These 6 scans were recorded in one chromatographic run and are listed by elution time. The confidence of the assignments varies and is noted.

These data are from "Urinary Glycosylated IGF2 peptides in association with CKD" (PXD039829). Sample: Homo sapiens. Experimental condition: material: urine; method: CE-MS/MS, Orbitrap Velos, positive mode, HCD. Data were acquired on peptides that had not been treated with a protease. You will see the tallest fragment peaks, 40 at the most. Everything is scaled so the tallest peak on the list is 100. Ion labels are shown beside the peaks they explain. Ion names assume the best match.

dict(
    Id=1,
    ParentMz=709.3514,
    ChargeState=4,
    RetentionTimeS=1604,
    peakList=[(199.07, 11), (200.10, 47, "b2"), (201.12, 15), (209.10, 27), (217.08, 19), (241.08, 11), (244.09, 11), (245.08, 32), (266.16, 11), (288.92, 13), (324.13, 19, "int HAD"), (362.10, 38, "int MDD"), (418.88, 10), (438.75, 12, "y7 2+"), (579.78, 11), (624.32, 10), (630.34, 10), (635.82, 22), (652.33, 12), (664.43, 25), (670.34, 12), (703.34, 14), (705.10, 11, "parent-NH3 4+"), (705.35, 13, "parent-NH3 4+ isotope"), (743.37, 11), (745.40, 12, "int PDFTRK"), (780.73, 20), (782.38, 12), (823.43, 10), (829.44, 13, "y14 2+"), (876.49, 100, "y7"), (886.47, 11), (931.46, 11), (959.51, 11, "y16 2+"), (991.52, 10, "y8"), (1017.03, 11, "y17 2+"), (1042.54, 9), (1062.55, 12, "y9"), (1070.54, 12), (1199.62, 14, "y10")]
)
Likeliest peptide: AQMDDLQDFLSKDKHADPDFTRKL (very likely, 90%)
Mods: none | Formula: C123H192N34O41S | Calculated mass: 2833.3705 Da

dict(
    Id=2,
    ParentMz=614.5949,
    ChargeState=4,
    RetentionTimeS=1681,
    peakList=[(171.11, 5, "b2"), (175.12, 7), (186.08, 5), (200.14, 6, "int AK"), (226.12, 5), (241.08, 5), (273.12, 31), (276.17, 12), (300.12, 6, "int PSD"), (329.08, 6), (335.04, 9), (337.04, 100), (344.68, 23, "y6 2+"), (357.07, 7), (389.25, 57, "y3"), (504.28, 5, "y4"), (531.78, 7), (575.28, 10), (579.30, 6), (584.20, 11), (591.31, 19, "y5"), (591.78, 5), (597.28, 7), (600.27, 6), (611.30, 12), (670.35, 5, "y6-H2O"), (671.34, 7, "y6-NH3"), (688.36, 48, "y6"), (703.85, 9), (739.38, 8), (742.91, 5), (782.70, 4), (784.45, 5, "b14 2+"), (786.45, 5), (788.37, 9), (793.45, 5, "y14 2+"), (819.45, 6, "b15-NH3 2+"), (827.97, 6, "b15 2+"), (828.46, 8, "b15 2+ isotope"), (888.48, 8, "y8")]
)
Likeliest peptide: VAKNTNNKISRLLDSLPSDTRL (very likely, 90%)
Mods: none | Formula: C104H183N33O35 | Calculated mass: 2454.3554 Da

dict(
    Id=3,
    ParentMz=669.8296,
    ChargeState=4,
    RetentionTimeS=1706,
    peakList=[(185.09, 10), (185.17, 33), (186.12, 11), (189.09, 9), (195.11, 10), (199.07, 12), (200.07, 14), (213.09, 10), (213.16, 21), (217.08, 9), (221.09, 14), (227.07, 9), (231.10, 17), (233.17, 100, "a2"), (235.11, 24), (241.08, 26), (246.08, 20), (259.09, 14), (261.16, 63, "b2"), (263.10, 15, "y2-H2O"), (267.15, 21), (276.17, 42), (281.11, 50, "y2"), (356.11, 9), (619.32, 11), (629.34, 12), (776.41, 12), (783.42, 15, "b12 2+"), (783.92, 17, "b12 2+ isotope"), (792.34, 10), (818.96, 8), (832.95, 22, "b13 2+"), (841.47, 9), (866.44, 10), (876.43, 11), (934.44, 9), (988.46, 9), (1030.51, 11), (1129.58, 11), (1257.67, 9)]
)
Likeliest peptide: IFFKGKWERPFEVKDTEEEDF (toss-up, 60%)

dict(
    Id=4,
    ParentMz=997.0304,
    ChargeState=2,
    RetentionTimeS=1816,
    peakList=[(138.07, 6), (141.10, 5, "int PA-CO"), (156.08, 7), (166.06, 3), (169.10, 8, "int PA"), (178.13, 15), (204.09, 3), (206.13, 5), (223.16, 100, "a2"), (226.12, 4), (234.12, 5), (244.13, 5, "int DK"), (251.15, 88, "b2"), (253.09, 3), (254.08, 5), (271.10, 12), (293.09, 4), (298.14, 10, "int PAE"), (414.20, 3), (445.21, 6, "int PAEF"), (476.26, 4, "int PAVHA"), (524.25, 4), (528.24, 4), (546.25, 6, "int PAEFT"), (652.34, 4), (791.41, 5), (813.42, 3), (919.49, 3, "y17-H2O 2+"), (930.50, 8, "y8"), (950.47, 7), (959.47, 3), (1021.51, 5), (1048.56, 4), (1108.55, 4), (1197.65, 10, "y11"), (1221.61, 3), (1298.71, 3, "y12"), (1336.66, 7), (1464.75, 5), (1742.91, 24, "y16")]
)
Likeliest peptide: HLPAEFTPAVHASLDKFL (toss-up, 60%)

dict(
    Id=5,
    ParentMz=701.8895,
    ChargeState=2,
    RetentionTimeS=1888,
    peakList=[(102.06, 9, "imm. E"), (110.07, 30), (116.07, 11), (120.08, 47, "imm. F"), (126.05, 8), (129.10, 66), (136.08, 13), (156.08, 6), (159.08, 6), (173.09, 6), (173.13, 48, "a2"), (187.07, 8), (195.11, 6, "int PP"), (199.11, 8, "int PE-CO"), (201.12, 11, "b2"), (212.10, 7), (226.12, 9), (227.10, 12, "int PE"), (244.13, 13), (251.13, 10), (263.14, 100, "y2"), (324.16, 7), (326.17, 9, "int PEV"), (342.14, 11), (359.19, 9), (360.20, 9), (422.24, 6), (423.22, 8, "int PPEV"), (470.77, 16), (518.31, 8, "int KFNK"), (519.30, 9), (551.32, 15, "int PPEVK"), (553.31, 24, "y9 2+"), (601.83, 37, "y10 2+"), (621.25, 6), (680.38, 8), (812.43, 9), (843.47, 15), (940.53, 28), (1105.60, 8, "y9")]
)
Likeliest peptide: SIPPEVKFNKPF (very likely, 90%)
Mods: none | Formula: C68H103N15O17 | Calculated mass: 1401.7656 Da

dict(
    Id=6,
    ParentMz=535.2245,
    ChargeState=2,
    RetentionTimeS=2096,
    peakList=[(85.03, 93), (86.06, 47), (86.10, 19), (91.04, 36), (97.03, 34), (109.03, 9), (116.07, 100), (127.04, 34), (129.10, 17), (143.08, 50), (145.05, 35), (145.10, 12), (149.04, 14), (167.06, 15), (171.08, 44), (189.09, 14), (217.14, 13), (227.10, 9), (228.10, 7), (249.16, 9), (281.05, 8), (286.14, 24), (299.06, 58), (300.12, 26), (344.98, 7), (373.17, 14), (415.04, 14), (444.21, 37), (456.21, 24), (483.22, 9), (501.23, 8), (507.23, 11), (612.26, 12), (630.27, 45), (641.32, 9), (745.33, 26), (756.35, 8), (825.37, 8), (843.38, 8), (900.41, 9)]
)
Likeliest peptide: no peptide assigned